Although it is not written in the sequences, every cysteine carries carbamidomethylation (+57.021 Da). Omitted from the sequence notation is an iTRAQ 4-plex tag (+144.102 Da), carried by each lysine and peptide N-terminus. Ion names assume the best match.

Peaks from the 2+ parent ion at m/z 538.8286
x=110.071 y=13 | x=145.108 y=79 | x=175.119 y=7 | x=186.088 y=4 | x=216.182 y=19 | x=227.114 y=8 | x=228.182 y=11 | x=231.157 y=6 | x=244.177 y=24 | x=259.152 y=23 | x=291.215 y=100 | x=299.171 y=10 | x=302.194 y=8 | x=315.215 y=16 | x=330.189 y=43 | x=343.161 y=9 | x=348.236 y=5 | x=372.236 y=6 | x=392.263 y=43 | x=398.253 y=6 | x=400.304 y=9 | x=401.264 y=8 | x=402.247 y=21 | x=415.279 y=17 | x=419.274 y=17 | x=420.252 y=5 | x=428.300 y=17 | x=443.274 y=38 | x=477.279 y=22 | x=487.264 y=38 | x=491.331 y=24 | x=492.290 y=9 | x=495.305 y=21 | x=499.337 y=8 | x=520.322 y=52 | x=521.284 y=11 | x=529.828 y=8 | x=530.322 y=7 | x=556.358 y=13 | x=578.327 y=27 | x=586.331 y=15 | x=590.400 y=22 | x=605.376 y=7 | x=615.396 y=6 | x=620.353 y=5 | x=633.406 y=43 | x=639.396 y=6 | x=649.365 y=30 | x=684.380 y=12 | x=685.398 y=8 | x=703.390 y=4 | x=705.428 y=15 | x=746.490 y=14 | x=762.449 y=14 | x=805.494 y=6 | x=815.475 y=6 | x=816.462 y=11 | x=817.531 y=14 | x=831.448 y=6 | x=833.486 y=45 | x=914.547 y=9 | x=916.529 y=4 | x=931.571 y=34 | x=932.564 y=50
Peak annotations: y1 +K at 291.215 | y2 +T at 392.263 | y3 +V at 491.331 | y4 +V at 590.400 | y5 +D at 705.428 | y6 +Q at 833.486 | b1 +V at 244.177 | b2 +Q at 372.236 | b3 +D at 487.264 | b4 +V at 586.331 | b5 +V at 685.398 | y6-H2O at 815.475 | y6-NH3 at 816.462 | a1 at 216.182 | precursor-H2O++ at 529.828 | precursor-NH3++ at 530.322 | QDV internal at 343.161 | tag ion at 145.108
Possible sequences:
#1 VQDVVTK, confident, 99%
Molecular formula: C42[13C]6H85N11[15N]2O14 | Backbone bonds with an ion: 6 of 6 | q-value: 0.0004 | Species: Mus musculus | Observed mass: 1075.643 Da | Residues whose order the peaks leave open: none

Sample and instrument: The sample derives from Mus musculus. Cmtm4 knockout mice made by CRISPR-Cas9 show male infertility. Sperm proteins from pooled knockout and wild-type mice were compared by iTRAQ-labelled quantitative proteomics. Sample details: material: sperm; itraq mix: Cmtm4 knockout and wild type. The digest was prepared with trypsin. Data were collected on Q Exactive.